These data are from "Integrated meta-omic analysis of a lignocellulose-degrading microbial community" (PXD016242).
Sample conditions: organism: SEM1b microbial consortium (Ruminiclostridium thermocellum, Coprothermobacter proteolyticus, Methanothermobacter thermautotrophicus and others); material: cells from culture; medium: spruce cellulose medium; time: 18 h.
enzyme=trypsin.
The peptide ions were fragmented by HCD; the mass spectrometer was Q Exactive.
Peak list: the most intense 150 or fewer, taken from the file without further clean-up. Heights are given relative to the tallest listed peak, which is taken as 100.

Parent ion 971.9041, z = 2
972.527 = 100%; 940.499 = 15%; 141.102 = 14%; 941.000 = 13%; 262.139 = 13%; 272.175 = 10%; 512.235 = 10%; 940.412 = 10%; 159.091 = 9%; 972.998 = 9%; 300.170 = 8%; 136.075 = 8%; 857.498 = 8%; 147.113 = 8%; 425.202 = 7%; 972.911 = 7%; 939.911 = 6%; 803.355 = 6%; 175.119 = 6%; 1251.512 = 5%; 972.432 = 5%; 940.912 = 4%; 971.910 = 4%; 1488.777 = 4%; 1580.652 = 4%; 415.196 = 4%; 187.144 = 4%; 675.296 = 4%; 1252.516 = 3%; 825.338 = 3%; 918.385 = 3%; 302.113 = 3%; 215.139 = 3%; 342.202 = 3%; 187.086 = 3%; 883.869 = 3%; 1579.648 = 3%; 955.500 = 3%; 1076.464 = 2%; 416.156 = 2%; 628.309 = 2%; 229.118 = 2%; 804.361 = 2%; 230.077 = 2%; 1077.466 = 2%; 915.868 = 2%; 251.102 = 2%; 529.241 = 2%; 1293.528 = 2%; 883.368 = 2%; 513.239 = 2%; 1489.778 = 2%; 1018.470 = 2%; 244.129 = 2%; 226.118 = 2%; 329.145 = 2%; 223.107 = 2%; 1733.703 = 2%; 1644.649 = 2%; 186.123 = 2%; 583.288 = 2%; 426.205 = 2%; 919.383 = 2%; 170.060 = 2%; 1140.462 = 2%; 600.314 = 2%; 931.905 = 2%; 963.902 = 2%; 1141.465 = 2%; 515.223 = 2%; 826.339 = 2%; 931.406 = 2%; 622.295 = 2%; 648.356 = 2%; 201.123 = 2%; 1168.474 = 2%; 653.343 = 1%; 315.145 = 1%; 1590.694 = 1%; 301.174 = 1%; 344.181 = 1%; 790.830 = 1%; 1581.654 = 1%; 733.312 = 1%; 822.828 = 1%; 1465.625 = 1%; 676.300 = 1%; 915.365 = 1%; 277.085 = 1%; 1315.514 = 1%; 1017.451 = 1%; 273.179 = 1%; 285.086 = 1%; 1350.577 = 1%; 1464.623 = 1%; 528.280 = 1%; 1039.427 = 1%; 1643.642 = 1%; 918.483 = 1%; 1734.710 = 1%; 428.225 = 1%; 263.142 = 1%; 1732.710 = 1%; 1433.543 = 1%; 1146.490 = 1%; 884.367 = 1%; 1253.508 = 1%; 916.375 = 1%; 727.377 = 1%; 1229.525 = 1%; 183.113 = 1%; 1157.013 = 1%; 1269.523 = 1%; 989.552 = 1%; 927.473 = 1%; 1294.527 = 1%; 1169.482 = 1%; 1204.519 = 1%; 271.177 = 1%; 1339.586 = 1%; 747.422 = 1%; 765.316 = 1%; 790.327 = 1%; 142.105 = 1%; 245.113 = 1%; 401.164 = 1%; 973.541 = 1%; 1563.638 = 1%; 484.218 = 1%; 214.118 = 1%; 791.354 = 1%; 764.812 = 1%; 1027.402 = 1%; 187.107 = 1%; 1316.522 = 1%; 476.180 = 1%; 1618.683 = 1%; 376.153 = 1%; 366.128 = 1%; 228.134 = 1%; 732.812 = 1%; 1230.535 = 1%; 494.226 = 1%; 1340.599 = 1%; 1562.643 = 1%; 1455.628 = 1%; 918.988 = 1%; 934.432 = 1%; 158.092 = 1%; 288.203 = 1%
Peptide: IWDNVMEVDGAYSYDK, carrying a potassium ion in place of a proton (+37.956 Da) at an undetermined site
Estimated probability: 0.90
Alternative assignments: none found
Source protein: Extracellular solute-binding protein family 1 (Cthe_1020, A3DE73) | Taxon: Acetivibrio thermocellus | Measured neutral mass: 1941.794 Da
Ions assigned:
136.075  imm Y
147.113  y1
159.091  imm W
244.129  y2-H2O
245.113  y2-NH3
262.139  y2
263.142  y2 iso1
272.175  a2
273.179  a2 iso1
300.170  b2
301.174  b2 iso1
329.145  int DNV
366.128  int SYD
415.196  b3
416.156  int WDN
425.202  y3
426.205  y3 iso1
494.226  y4-H2O
512.235  y4
513.239  y4 iso1
515.223  int WDNV
529.241  b4
600.314  a5
628.309  b5
675.296  y5
676.300  y5 iso1
764.812  y13++
765.316  y13++ iso1
803.355  y7
804.361  y7 iso1
915.365  y15++
915.868  y15++ iso1
916.375  y15++ iso2
918.385  y8
919.383  y8 iso1
1017.451  y9
1643.642  y14
1644.649  y14 iso1